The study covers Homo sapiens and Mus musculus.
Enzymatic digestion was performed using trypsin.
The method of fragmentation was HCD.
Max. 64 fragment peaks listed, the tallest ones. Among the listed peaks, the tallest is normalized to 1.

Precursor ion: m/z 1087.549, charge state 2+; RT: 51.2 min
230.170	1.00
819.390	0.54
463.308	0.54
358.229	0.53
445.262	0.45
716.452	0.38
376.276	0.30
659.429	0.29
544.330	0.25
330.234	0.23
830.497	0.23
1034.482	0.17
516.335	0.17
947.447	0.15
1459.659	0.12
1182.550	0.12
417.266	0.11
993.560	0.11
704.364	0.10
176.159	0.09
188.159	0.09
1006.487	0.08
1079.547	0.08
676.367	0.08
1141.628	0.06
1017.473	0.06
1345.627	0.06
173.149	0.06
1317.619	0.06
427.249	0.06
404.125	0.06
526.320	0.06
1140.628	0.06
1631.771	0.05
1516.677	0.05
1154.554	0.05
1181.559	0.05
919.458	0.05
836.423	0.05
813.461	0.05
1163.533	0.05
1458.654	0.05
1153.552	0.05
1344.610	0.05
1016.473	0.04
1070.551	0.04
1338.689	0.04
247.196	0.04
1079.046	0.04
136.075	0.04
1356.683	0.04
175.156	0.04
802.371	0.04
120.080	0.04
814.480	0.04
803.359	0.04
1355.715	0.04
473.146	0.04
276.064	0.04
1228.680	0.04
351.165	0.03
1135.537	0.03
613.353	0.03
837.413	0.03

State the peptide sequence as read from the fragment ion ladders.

The uncharged mass of the precursor at m/z 1087.549 (2+) is 2173.083 Da.

y fragments, read from the C-terminus, starting with one water and one proton (19.018):
y1 376.276: +357.258 = K(+229.16)
y2 463.308: +87.032 = S
y4 659.429: +196.121 = a gap that may be P + V (this step gives no order)
y5 716.452: +57.023 = G
y6 830.497: +114.045 = N
y7 993.560: +163.063 = Y
y8 1140.628: +147.068 = F
y10 1355.715: +215.087 = a gap that may be N + T, or Q + S (this step gives no order)
Intact peptide (MH+) less the final y ion: 818.38 = an open gap

With a proton (1.007) as the starting point, the b ladder from the N-terminus reads:
b1 358.229: +357.222 = Q with the terminal +229.16
b2 445.262: +87.033 = S
b3 544.330: +99.068 = V
b4 704.364: +160.034 = C(+57.02)
b5 819.390: +115.026 = D
b6 947.447: +128.057 = Q
b7 1034.482: +87.035 = S
b8 1181.559: +147.077 = F
b9 1344.610: +163.051 = Y
b10 1458.654: +114.044 = N

Result: (+229.16)-QSVC(+57.02)DQSFYNG[gap 196.121]SK(+229.16), incomplete where a mass is shown.

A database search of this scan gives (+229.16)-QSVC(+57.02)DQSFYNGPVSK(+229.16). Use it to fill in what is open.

PV accounts for the 196.121 gap (calc. 196.121).
The whole peptide comes to 2173.088 Da, against 2173.083 measured.

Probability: 99%
Identified fragments:
m/z 376.276: y1+
m/z 463.308: y2+
m/z 659.429: y4+
m/z 716.452: y5+
m/z 830.497: y6+
m/z 993.560: y7+
m/z 1140.628: y8+
m/z 1355.715: y10+
m/z 358.229: b1+
m/z 445.262: b2+
m/z 544.330: b3+
m/z 704.364: b4+
m/z 819.390: b5+
m/z 947.447: b6+
m/z 1034.482: b7+
m/z 1181.559: b8+
m/z 1344.610: b9+
m/z 1458.654: b10+
m/z 813.461: y6-NH3+
m/z 1338.689: y10-NH3+
m/z 427.249: b2-H2O+
m/z 526.320: b3-H2O+
m/z 1016.473: b7-H2O+
m/z 1163.533: b8-H2O+
m/z 330.234: a1+
m/z 417.266: a2+
m/z 516.335: a3+
m/z 676.367: a4+
m/z 919.458: a6+
m/z 1006.487: a7+
m/z 1153.552: a8+
m/z 1079.046: prec-NH3++
m/z 276.064: int. C(+57.02)D
m/z 404.125: int. C(+57.02)DQ
m/z 120.080: immonium F
m/z 136.075: immonium Y
m/z 230.170: tag ion
m/z 1079.547: prec-NH3++ M+1
m/z 1141.628: y8+ M+1
m/z 1154.554: a8+ M+1